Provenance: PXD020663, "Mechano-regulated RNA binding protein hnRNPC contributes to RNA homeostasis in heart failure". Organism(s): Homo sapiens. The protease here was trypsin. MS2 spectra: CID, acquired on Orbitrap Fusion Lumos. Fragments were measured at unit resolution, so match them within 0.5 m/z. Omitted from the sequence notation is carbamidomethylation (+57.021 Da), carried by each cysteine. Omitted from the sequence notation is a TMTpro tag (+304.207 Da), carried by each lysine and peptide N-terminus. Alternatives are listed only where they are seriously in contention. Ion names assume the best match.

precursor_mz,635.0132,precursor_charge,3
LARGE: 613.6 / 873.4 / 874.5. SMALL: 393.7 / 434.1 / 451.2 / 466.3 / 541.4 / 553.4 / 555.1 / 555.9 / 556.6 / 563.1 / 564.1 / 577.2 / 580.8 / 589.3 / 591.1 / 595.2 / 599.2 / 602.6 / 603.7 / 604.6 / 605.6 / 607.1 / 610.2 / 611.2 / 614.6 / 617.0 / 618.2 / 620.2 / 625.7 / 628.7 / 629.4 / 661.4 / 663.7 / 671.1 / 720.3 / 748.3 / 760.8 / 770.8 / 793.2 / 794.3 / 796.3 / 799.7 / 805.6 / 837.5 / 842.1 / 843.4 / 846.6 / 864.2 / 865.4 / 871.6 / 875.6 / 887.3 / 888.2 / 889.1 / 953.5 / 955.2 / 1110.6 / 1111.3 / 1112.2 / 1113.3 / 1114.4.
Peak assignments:
555.9  b4²⁺
577.2  y5
663.7  b6²⁺
671.1  y9²⁺
770.8  b8²⁺
793.2  y7
794.3  y7 M+1
865.4  b10²⁺
Peptide: EEKDSEITSTR
Est. probability: 0.99
Mods: only the fixed ones
Elemental formula: C67[13C]14H137N17[15N]4O30
Theoretical neutral mass: 1902.0191 Da
Precursor error: -0.7 ppm
Matched intensity: 16%
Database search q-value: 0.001
Protein's organism: Homo sapiens
Observed mass: 1902.018 Da